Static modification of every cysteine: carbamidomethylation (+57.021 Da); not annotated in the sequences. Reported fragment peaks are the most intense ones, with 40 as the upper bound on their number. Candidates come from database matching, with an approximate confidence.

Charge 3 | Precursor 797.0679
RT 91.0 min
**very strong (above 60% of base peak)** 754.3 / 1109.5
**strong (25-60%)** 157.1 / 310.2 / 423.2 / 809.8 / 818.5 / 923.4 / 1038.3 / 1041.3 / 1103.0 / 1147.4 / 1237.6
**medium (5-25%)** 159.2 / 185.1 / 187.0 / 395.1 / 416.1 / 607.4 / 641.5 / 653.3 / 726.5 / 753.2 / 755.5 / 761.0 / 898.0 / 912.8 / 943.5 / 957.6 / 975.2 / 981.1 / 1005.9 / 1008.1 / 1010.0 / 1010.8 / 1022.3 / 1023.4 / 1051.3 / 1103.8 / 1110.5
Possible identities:
* DHGIPAYPTAEQSVNAMIALYK (prob. 90%)
Theoretical neutral mass: 2388.1784 Da
Backbone bonds with an ion: 7 of 21
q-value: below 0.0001
Protein match: CoA binding domain protein (HMPREF0389_00226, D6GRM0)
Location: 440-461
Protein's organism: Filifactor alocis
Peak annotations: [(310.2, "y2 or b3"), (395.1, "a4"), (423.2, "y3 or b4"), (607.4, "y5"), (754.3, "b7"), (755.5, "b7 M+1"), (761.0, "y14-18^2"), (818.5, "y15^2"), (923.4, "y8"), (975.2, "b19-18^2 or y18-18^2"), (1022.3, "y9"), (1023.4, "b10"), (1109.5, "y10"), (1110.5, "y10 M+1"), (1237.6, "y11")]

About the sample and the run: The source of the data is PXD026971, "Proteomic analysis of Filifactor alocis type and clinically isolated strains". Sampled organism(s): Filifactor alocis. Plate-grown cells (FAA, anaerobic, 3 days) suspended in PBS, digested with PreOmics iST kit; nano-LC C18 (EASY-Spray) 110 min gradient, Orbitrap Fusion DDA, HCD ion trap MS/MS; pooled reference sample for Progenesis label-free quantification. Experimental condition: material: cells; medium: fastidious anaerobe agar; time: 3 days; extract: tryptic digest (PreOmics iST). Protease for the digest: trypsin. Run on Orbitrap Fusion, fragmented with HCD. Fragment masses are of low resolution, good to about 0.5 m/z.